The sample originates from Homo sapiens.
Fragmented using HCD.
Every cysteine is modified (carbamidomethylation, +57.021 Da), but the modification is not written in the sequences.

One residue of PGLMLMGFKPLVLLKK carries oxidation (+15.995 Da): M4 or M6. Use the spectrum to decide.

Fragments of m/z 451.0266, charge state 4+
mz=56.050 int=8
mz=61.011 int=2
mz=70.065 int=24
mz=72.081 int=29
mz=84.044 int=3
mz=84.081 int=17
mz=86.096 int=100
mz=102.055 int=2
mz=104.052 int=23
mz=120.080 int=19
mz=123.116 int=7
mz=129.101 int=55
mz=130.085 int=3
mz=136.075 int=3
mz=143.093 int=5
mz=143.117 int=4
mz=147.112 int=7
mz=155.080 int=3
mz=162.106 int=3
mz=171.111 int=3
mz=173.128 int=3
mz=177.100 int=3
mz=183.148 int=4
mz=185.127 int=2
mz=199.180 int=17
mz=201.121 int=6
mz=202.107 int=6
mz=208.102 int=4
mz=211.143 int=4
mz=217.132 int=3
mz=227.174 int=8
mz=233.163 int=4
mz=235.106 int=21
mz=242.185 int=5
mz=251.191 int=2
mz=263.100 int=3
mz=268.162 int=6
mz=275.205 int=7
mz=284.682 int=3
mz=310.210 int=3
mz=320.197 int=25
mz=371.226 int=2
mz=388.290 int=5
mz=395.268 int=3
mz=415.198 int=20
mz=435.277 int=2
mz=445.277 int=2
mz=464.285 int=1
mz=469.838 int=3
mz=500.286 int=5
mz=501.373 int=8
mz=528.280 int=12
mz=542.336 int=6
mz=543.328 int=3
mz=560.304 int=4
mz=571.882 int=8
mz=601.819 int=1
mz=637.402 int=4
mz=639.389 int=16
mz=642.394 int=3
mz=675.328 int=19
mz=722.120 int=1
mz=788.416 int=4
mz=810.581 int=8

b4 at 415.198, b5 at 528.280 and y11²⁺ at 637.402: consistent with M4, not with M6. Result: site M4, PGLM(ox)LMGFKPLVLLKK.

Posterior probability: 99%
Ions assigned: 70.065 is imm. P | 72.081 is imm. V | 84.081 is imm. K-NH3 | 86.096 is imm. L/I | 104.052 is imm. M | 120.080 is imm. F | 129.101 is y1-H2O | 130.085 is y1-NH3 | 143.117 is int(GL-CO) | 147.112 is y1 | 155.080 is b2 | 171.111 is int(GL) | 183.148 is int(PL-CO) | 199.180 is int(LL-CO) | 211.143 is int(PL) | 227.174 is int(LL) | 242.185 is int(LK) | 251.191 is y4²⁺ | 268.162 is b3 | 275.205 is y2 | 310.210 is int(PLV) | 388.290 is y3 | 415.198 is b4 | 464.285 is b5-CH4SO | 469.838 is y8²⁺ | 500.286 is a5 | 501.373 is y4 | 528.280 is b5 | 571.882 is y10²⁺ | 637.402 is y11²⁺ | 810.581 is y7